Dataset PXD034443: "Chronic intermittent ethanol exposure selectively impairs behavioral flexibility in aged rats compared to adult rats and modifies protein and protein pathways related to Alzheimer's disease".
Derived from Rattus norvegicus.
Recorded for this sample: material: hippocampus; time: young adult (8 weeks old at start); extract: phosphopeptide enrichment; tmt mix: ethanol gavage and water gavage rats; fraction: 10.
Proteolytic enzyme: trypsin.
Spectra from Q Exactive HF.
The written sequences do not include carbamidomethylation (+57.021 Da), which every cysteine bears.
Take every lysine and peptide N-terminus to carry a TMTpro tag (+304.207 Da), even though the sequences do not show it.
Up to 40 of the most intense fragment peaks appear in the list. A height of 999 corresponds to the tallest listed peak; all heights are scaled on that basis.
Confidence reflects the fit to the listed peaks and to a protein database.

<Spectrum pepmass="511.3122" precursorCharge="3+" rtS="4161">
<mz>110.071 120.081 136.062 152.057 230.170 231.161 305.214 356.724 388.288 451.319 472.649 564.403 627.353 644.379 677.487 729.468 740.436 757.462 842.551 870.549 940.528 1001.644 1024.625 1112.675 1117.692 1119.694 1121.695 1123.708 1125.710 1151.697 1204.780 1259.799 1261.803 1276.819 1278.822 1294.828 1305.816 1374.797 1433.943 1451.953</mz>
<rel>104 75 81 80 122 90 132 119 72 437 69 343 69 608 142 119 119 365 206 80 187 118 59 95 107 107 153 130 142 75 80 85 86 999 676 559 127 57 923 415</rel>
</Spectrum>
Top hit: RNS[Phospho]LILK
Assignment confidence: uncertain, 50%
Next best: RNS[Phospho]ILLK - uncertain, 50%
Leucine and isoleucine cannot be told apart here.
Annotation (best match):
b1++	231.161
cleaved tag	305.214
y1+	451.319
y2+	564.403
b3-H3PO4+	644.379
y3+	677.487
b4-H3PO4+	757.462
b5-H3PO4+	870.549
y5-NH3+	940.528